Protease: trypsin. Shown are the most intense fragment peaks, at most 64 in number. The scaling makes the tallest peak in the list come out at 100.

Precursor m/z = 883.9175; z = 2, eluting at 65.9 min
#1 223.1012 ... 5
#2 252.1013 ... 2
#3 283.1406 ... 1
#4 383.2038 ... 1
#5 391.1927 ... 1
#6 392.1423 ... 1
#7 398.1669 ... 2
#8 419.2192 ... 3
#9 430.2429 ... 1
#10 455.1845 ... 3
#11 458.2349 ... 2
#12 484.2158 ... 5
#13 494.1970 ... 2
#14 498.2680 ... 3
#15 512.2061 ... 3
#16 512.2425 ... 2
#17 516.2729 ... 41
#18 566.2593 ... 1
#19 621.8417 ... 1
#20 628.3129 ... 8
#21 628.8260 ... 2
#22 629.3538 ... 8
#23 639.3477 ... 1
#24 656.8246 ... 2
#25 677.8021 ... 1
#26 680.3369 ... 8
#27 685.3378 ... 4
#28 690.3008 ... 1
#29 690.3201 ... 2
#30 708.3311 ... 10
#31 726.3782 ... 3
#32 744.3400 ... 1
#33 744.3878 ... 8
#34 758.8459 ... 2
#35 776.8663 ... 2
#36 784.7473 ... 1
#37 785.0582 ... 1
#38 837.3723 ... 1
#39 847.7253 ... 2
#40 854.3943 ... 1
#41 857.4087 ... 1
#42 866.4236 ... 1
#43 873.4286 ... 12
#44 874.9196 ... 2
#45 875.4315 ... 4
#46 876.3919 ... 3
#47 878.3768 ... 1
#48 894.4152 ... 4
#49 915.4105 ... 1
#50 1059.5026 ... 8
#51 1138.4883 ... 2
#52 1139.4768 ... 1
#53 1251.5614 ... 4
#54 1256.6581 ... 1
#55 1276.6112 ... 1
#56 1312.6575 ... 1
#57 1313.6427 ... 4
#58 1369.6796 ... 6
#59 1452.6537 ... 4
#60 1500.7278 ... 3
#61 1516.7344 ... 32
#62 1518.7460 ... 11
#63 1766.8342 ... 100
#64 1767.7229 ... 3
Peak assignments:
mz,ion
383.20,PVW internal
398.17,b3+
419.22,y4+
455.18,b4+
484.22,a5+
494.20,b5-H2O+
498.27,y5-H2O+
512.21,b5+
516.27,y5+
628.31,y11++
629.35,y6+
656.82,y12++
680.34,a7+
685.34,y13++
690.32,b7-H2O+
708.33,b7+
726.38,y7-H2O+
744.39,y7+
873.43,y8+
874.92,prec-H2O++
876.39,b8-H2O+
894.42,b8+
1059.50,y9+
1138.49,b10+
1251.56,b11+
1312.66,y12+
1369.68,y13+
1516.73,y14+
1766.83,prec+
Possible sequences:
1) SYFGGPVWEDLPGTNK | very high
Backbone bonds with an ion: 10 of 15; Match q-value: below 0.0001; Observed mass: 1765.820 Da; Order taken from the database: S1-Y2, P6-V7, G13-K16